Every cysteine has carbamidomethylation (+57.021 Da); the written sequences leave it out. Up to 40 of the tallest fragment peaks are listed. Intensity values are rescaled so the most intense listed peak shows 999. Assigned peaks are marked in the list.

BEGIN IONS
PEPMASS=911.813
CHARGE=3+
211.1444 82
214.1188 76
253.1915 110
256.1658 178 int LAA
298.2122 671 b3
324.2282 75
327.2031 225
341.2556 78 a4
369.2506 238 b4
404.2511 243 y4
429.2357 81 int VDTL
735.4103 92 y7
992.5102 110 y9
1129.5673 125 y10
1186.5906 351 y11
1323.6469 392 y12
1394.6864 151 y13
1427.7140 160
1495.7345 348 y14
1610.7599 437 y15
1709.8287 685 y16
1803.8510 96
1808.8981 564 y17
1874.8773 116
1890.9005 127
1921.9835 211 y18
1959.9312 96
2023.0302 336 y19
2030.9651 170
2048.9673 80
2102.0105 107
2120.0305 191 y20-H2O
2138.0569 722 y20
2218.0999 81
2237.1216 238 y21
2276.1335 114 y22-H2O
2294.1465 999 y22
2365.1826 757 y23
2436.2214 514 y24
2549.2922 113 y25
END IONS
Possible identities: {"ALLAAGVDTLVVDTAHGHQESMISAVK": "very strong"}
PTMs: none
Molecular formula: C118H197N33O39S
Calculated mass: 2732.4167 Da
Intensity explained: 85%
Cleavages seen: 19 of 26
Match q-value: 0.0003
Source protein: GMP reductase (guaB3, A0ABY3ZAC7)
Location: 233-259

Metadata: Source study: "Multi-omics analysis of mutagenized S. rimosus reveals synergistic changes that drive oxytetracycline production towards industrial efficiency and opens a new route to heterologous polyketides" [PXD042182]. The sample was prepared from Streptomyces rimosus subsp. rimosus. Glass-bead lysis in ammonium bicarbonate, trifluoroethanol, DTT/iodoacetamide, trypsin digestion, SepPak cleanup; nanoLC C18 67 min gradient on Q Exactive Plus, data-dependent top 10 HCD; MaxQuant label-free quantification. Proteolysis was carried out with trypsin. Fragments with a clear isotope pattern were recalculated as singly charged ions.